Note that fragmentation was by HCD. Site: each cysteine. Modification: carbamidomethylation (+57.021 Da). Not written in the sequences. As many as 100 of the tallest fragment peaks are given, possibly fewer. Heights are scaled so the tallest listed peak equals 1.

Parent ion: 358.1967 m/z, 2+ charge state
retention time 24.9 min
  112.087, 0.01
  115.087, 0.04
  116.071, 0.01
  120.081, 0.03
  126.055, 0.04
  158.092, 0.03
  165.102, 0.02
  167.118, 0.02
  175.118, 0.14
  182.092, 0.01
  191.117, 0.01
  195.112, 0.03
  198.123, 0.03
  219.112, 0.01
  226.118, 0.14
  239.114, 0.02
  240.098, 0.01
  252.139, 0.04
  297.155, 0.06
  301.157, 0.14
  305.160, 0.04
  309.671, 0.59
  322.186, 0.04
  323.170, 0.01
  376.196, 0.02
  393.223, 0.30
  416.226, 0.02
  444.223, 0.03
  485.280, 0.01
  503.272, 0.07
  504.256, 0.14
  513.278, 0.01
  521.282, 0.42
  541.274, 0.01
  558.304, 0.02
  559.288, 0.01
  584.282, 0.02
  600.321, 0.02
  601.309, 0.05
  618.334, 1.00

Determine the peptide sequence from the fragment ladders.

The 2+ precursor ion, m/z 358.1967, has neutral mass 714.379 Da.

Here is the y series, read from the C-terminus and starting from water plus a proton (19.018):
y1 175.118: +156.100 = R
y2 322.186: +147.068 = F
y3 393.223: +71.037 = A
y4 521.282: +128.059 = Q
y5 618.334: +97.052 = P
The whole peptide (MH+) lies 97.05 above the last y ion, matching P

b series (read from the N-terminus; start 1.007, a proton):
b2 195.112: +194.105 = a gap consistent with P + P
b3 323.170: +128.058 = Q
b5 541.274: +218.104 = a gap consistent with A + F
MH+ less water exceeds the last b ion by 156.10, corresponding to R

For the matched peptide, PPQAFR, the calculated mass is 714.381 Da.

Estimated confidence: confident, 99%
Assignments: {"112.087": "Imm-R-NH3", "120.081": "Imm-F", "158.092": "y1-NH3", "167.118": "a2", "175.118": "y1", "191.117": "internal-AF-CO", "195.112": "b2", "198.123": "internal-PQ-CO", "219.112": "internal-AF", "226.118": "internal-PQ", "297.155": "internal-PQA", "301.157": "y5-NH3^2+", "305.160": "b3-H2O", "309.671": "y5^2+", "322.186": "y2", "323.170": "b3", "376.196": "b4-H2O", "393.223": "y3", "444.223": "internal-PQAF", "503.272": "y4-H2O", "504.256": "y4-NH3", "513.278": "a5", "521.282": "y4", "541.274": "b5", "601.309": "y5-NH3", "618.334": "y5"}